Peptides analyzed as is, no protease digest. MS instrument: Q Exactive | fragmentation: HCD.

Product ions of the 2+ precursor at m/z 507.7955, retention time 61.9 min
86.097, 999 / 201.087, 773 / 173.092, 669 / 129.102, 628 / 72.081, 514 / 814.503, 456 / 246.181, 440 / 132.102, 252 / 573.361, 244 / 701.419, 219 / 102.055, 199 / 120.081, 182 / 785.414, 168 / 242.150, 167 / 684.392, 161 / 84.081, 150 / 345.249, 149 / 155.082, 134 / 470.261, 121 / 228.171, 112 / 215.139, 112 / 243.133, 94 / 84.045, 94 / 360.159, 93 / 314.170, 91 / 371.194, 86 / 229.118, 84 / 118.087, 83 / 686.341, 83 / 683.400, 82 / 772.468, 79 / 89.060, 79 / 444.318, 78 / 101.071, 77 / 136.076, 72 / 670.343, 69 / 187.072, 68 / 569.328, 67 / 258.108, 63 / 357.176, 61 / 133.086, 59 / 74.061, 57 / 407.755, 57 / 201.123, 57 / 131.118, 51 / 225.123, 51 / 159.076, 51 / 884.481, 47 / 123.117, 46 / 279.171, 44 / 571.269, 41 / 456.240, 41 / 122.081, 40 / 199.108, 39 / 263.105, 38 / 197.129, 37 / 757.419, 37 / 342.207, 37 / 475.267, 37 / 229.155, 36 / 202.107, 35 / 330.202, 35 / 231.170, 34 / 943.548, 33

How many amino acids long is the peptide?
9 residues in total.

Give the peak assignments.
72.081 is immonium V | 84.045 is immonium E-H2O | 84.081 is immonium K-NH3 | 86.097 is immonium L/I | 101.071 is immonium Q | 102.055 is immonium E | 118.087 is y1 | 173.092 is a2 | 201.087 is b2 | 201.123 is internal EV-CO | 215.139 is internal EL-CO | 225.123 is internal EL-H2O | 228.171 is y2-H2O | 229.118 is internal EV | 229.155 is y2-NH3 | 242.150 is internal LQ | 243.133 is internal EL | 246.181 is y2 | 258.108 is internal QE | 314.170 is b3 | 342.207 is y6-H2O++ | 345.249 is y3 | 357.176 is internal QEV | 371.194 is internal ELQ | 407.755 is y7++ | 444.318 is y4 | 470.261 is internal LQEV | 571.269 is b5 | 573.361 is y5 | 670.343 is b6 | 684.392 is y6-NH3 | 701.419 is y6 | 814.503 is y7 | 943.548 is y8

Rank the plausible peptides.
1. AELQEVVKV (prob. 0.99)

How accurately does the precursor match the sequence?
Referenced to the computed m/z of 507.7951, the error is +0.7 ppm.

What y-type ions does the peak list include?
y1, y2, y3, y4, y5, y6, y7 and y8.

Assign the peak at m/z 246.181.
m/z 246.181 corresponds to y2, i.e. the last 2 residues (KV), charge 1+.

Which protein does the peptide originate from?
Cell division cycle 5-like protein (CDC5L, Q99459), residues 305 to 313.